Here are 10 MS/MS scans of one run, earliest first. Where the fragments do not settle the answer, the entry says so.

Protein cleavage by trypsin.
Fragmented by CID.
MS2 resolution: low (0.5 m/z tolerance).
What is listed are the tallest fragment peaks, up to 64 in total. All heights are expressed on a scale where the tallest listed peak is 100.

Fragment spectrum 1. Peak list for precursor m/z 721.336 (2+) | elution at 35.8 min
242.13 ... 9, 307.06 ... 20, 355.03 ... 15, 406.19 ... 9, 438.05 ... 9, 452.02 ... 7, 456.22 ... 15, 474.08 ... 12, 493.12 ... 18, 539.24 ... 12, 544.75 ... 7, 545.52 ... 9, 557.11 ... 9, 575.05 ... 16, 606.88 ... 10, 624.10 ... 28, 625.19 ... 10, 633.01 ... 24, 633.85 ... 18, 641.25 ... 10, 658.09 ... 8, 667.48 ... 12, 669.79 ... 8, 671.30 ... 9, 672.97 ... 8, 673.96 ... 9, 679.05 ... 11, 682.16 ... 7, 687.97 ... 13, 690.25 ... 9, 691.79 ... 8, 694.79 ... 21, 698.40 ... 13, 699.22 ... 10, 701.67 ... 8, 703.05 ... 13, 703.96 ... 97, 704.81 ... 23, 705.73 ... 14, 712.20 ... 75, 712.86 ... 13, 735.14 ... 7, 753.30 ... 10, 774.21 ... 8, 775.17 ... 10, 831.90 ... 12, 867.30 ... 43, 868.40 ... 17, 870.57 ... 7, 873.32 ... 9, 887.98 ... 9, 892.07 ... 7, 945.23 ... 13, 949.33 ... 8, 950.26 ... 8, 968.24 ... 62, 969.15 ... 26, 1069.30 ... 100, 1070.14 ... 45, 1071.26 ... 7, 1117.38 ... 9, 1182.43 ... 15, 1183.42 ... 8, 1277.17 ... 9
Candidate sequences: {"TGTLTTN[Deamidated]QMSVC[Carbamidomethyl]K": "55%", "TGTLTTNQ[Deamidated]MSVC[Carbamidomethyl]K": "40%"}
Positional isomers that this scan does not fully resolve.
Precursor neutral mass: 1440.657 Da
Peak annotations for the first candidate: 307.06 = y2+; 406.19 = y3+; 493.12 = y4+; 624.10 = y5+; 867.30 = y7+; 968.24 = y8+; 1069.30 = y9+; 1182.43 = y10+; 474.08 = b5+; 575.05 = b6+; 690.25 = b7+; 949.33 = b9+; 735.14 = y6-NH3+; 355.03 = b4-H2O+; 557.11 = b6-H2O+; 1117.38 = b11-H2O+; 712.20 = precursor-H2O++; 625.19 = y5+ isotope; 868.40 = y7+ isotope; 969.15 = y8+ isotope; 1070.14 = y9+ isotope; 1183.42 = y10+ isotope

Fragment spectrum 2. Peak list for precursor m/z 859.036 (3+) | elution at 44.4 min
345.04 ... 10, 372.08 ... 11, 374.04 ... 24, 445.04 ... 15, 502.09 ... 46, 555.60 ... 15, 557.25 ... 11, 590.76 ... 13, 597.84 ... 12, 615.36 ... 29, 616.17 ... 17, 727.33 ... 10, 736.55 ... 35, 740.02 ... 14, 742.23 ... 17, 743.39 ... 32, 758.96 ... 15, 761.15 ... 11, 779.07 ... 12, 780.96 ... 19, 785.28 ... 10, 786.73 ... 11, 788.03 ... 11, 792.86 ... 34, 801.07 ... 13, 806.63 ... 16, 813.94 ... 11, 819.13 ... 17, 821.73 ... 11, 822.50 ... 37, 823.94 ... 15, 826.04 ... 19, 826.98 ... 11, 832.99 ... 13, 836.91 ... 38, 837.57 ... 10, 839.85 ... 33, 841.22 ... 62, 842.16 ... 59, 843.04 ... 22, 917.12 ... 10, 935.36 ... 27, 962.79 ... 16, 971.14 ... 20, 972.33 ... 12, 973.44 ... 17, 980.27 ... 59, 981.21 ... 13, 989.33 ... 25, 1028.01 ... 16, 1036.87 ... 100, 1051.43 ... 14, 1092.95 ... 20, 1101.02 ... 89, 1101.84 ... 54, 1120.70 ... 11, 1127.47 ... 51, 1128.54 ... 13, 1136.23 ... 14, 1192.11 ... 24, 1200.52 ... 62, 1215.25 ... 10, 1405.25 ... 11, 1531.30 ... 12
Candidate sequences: {"RPSPDDDLTDEDNDDMQLQAQR isolated at M+1": "70%", "something unlisted": "30%"}
Precursor neutral mass: 2574.086 Da (M+1 peak)
Peak annotations: 374.04 = y3+; 502.09 = y4+; 615.36 = y5+; 743.39 = y6+; 372.08 = y6++; 989.33 = y8+; 839.85 = y14++; 980.27 = b17++; 1036.87 = b18++; 1101.02 = b19++; 1136.23 = b20++; 1200.52 = b21++; 1028.01 = b18-H2O++; 1127.47 = b20-H2O++

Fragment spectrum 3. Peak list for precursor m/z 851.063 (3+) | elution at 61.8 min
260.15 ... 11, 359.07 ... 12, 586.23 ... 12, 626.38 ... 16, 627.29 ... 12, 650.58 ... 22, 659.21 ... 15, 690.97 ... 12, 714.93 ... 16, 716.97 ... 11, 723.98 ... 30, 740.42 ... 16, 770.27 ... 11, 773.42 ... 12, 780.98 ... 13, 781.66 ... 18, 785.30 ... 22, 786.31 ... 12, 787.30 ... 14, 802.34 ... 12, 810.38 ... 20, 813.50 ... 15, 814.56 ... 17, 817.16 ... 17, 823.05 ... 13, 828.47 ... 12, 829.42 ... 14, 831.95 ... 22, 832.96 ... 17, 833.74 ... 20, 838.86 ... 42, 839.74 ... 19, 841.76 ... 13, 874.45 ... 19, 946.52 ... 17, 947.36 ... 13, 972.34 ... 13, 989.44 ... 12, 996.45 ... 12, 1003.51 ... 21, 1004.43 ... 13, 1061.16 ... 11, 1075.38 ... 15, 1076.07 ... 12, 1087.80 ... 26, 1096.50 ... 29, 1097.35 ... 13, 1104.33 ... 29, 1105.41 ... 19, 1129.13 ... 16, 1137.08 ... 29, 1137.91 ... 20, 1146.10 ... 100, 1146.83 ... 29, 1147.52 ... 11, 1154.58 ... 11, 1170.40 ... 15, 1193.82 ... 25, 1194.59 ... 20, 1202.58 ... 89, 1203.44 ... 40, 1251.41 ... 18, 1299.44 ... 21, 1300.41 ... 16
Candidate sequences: {"SIVN[Deamidated]NGHSFNVEFDDSQDNAVLK isolated at M+1": "70%", "SIVNNGHSFN[Deamidated]VEFDDSQDNAVLK isolated at M+1": "20%"}
Precursor neutral mass: 2550.167 Da (M+1 peak)
Peak annotations for the first candidate: 260.15 = y2+; 359.07 = y3+; 659.21 = y6+; 787.30 = y7+; 874.45 = y8+; 989.44 = y9+; 1104.33 = y10+; 1251.41 = y11+; 626.38 = y11++; 690.97 = y12++; 740.42 = y13++; 586.23 = b6+; 810.38 = b8+; 1170.40 = b11+; 1299.44 = b12+; 723.98 = b13++; 838.86 = b15++; 946.52 = b17++; 1061.16 = b19++; 1096.50 = b20++; 1146.10 = b21++; 1202.58 = b22++; 770.27 = y7-NH3+; 972.34 = y9-NH3+; 714.93 = b13-H2O++; 1137.08 = b21-H2O++; 1105.41 = y10+ isotope; 1300.41 = b12+ isotope

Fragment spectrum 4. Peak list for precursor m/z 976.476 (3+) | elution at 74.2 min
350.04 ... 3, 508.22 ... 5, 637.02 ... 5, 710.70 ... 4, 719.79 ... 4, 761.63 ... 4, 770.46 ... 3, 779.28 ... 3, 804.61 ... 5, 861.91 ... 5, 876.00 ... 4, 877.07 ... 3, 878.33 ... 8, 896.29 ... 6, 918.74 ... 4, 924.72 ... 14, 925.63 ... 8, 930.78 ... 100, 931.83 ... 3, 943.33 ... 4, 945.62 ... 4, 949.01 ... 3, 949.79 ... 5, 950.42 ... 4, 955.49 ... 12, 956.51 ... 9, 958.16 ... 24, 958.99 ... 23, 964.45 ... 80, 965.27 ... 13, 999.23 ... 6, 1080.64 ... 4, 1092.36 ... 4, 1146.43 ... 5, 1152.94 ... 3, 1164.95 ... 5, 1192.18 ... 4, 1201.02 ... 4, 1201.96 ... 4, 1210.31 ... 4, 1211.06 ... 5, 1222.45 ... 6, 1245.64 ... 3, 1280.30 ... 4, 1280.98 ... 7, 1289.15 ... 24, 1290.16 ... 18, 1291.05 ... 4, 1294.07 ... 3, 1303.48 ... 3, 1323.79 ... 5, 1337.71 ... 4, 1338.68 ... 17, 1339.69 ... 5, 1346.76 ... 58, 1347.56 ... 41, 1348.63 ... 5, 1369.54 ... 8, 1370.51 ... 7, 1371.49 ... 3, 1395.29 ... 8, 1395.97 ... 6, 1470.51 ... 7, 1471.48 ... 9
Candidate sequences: {"HPN[Deamidated]GTQETILLNHTFNETQIEWFR isolated at M+1": "85%", "something unlisted": "15%"}
Precursor neutral mass: 2926.406 Da (M+1 peak)
Peak annotations: 878.33 = y6+; 1222.45 = y9+; 1369.54 = y10+; 1470.51 = y11+; 1289.15 = y21++; 1346.76 = y22++; 1395.29 = y23++; 930.78 = y23+++; 350.04 = b3+; 1092.36 = b10+; 779.28 = b14++; 924.72 = y23-H2O+++ or y23-NH3+++; 1370.51 = y10+ isotope

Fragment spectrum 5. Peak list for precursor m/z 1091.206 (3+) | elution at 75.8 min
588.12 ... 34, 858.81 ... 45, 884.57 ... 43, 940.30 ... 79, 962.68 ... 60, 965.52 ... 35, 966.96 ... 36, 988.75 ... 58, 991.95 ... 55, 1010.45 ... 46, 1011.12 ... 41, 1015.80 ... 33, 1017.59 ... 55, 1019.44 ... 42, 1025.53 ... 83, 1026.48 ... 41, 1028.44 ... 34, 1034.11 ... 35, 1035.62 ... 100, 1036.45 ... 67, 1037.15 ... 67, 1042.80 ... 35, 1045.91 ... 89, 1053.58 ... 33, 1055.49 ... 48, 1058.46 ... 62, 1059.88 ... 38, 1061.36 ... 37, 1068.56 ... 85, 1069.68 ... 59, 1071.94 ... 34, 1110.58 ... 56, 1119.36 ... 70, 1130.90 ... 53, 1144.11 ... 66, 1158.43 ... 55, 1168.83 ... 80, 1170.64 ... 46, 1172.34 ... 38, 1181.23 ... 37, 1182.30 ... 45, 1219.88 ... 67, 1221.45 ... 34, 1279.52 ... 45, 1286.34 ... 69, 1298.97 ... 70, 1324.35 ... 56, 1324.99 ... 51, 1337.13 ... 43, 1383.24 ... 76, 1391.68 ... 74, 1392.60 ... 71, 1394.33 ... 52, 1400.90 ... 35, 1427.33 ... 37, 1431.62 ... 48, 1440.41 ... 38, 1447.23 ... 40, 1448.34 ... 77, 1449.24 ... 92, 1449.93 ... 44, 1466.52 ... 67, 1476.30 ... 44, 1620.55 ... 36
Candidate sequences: {"LNDHFPLVVWQTGSGTQTNMNVNEVISNR isolated at M+1": "15%", "LNDHFPLVVWQTGSGTQTNMNVN[Deamidated]EVISNR": "10%", "LNDHFPLVVWQTGSGTQTNMN[Deamidated]VNEVISNR": "10%", "something unlisted": "65%"}
Precursor neutral mass: 3270.596 Da (M+1 peak)
Peak annotations for the first candidate: 1025.53 = y19++; 1035.62 = b9+; 991.95 = b18++; 1391.68 = b25++; 1448.34 = b26++; 1036.45 = b9+ isotope

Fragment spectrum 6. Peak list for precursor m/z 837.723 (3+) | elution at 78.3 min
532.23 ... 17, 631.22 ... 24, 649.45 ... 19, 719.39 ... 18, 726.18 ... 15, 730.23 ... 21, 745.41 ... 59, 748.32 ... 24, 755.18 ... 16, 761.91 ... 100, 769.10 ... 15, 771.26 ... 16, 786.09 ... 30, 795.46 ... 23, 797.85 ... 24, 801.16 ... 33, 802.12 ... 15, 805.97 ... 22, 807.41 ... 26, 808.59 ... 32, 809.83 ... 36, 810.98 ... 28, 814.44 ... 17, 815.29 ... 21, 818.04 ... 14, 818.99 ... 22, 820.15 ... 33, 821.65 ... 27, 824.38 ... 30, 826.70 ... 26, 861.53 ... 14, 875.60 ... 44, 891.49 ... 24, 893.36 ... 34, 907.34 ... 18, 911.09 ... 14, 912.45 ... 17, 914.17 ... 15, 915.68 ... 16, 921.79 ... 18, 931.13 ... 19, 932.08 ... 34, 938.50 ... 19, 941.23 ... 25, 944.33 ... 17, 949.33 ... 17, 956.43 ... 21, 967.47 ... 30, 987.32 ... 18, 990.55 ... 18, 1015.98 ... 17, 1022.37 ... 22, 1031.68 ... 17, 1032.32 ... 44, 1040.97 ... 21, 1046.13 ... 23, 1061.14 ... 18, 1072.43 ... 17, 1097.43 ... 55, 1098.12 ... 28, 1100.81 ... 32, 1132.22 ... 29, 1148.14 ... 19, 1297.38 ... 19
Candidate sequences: unidentified
Precursor neutral mass: 2510.147 Da

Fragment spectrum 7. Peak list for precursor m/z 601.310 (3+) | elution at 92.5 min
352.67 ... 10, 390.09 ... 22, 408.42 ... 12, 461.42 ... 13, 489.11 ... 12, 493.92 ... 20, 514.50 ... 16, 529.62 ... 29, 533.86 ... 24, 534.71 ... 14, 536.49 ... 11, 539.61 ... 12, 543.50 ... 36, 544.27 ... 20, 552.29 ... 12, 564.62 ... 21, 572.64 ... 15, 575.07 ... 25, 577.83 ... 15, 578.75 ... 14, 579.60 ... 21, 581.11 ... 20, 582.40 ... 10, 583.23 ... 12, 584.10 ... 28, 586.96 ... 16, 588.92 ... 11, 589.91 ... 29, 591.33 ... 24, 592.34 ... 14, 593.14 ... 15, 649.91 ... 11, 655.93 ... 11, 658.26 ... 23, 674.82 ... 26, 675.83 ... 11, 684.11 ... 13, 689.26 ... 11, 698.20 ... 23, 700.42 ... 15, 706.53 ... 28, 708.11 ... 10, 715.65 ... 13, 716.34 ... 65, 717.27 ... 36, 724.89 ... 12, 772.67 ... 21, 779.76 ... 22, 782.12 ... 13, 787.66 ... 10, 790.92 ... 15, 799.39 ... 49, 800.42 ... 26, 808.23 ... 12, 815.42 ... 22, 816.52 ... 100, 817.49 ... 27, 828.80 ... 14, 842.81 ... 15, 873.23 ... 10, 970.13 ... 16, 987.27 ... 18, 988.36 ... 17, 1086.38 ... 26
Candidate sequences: {"GLSDGEWQ[Deamidated]LVLNVWGK": "65%", "GLSDGEWQLVLN[Deamidated]VWGK": "15%", "something unlisted": "20%"}
Positional isomers that this scan does not fully resolve.
Precursor neutral mass: 1800.908 Da
Peak annotations for the first candidate: 390.09 = y3+; 489.11 = y4+; 716.34 = y6+; 815.42 = y7+; 816.52 = y14++; 987.27 = b9+; 1086.38 = b10+; 543.50 = b10++; 717.27 = y6+ isotope

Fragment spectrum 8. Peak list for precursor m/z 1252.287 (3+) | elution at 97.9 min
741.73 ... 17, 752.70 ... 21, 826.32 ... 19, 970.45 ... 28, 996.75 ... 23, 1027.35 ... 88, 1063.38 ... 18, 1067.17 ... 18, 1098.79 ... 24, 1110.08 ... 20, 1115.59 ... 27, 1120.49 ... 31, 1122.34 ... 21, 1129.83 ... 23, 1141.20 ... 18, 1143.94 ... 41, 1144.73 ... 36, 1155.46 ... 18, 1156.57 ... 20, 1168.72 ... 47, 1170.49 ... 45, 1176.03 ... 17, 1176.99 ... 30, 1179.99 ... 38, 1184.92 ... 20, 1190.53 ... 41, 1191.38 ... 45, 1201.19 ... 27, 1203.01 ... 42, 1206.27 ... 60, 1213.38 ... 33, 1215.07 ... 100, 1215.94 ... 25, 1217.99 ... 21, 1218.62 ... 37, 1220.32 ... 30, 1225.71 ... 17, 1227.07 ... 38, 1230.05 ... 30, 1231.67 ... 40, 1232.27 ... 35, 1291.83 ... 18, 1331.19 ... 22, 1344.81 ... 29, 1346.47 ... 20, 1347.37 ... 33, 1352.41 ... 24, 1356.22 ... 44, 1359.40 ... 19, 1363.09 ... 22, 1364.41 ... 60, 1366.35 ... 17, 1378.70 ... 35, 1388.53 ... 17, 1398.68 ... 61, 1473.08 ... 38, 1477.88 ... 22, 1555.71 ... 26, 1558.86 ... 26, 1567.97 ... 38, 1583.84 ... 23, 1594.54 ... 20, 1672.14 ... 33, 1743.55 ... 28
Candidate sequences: {"LNALNGLLEGSN[Deamidated]SLSC[Carbamidomethyl]VSSELTDTSYGPNLLEGLSK isolated at M+1": "25%", "LNALN[Deamidated]GLLEGSN[Deamidated]SLSC[Carbamidomethyl]VSSELTDTSYGPNLLEGLSK": "15%", "LN[Deamidated]ALNGLLEGSNSLSC[Carbamidomethyl]VSSELTDTSYGPNLLEGLSK isolated at M+1": "10%", "something unlisted": "50%"}
Precursor neutral mass: 3753.839 Da (M+1 peak)
Peak annotations for the first candidate: 970.45 = y9+; 1027.35 = y10+; 1190.53 = y11+; 1378.70 = y13+; 1594.54 = y15+; 1473.08 = y28++; 1672.14 = y32++; 1364.41 = b26++; 1230.05 = b24-H2O++

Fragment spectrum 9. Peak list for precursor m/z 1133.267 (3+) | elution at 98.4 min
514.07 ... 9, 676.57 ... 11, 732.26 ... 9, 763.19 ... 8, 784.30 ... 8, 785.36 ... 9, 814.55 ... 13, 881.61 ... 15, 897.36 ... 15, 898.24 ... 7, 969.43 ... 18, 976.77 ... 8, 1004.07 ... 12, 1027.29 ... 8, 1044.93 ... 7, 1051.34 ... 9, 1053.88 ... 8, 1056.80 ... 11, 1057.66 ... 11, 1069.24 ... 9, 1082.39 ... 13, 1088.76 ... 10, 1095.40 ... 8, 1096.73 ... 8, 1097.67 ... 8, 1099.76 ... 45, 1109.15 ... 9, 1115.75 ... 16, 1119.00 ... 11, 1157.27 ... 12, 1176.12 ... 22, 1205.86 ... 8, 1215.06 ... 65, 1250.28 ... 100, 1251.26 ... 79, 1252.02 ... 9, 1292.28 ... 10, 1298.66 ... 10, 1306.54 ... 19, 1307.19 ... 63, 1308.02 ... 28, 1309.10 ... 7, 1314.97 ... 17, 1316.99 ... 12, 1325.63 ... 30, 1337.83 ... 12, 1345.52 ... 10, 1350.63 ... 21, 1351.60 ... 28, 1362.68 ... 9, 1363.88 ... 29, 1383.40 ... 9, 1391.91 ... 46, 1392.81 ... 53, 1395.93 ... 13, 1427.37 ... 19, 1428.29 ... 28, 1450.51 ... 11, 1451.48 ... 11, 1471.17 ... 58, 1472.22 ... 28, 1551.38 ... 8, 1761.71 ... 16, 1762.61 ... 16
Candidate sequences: {"WGIVSAGLIAN[Deamidated]DFTTVLSSLPSSEHQVVAVAAR isolated at M+1": "45%", "WGIVSAGLIANDFTTVLSSLPSSEHQ[Deamidated]VVAVAAR isolated at M+1": "40%", "something unlisted": "15%"}
Precursor neutral mass: 3396.779 Da (M+1 peak)
Peak annotations for the first candidate: 1350.63 = y13+; 1099.76 = y21++; 1215.06 = y23++; 1250.28 = y24++; 1307.19 = y25++; 1363.88 = y26++; 1391.91 = y27++; 1471.17 = y29++; 784.30 = b8+; 897.36 = b9+; 1345.52 = b13+; 1383.40 = y27-H2O++; 898.24 = b9+ isotope

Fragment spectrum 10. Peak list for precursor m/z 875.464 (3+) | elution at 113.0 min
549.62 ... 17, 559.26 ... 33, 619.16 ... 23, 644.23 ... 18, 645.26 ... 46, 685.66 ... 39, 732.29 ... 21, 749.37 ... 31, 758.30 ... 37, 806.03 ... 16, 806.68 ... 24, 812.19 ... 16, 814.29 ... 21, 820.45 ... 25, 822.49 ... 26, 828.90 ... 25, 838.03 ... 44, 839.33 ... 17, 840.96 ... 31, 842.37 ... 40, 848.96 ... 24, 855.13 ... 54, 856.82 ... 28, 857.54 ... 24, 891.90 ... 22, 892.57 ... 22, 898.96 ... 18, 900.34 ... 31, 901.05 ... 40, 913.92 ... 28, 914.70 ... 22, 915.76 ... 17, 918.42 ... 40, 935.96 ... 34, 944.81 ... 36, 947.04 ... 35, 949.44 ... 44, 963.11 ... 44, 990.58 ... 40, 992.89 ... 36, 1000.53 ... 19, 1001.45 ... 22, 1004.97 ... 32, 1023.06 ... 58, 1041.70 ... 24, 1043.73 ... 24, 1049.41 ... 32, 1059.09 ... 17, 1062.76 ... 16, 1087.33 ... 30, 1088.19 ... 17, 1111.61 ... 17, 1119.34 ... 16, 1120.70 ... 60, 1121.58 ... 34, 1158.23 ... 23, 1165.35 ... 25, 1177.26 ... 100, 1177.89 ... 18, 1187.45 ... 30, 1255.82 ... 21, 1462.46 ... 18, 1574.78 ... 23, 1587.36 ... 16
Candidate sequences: {"NLFDELVLDKDLFQCVSFIIPR": "99%"}
Precursor neutral mass: 2623.370 Da
Peak annotations: 645.26 = y5+; 1062.76 = y9+; 840.96 = y14++; 1255.82 = y21++; 619.16 = b5+; 1187.45 = b10+; 990.58 = b17++; 1120.70 = b19++; 1177.26 = b20++; 1111.61 = b19-H2O++; 732.29 = b6+ or y6+; 947.04 = y16++ or b16++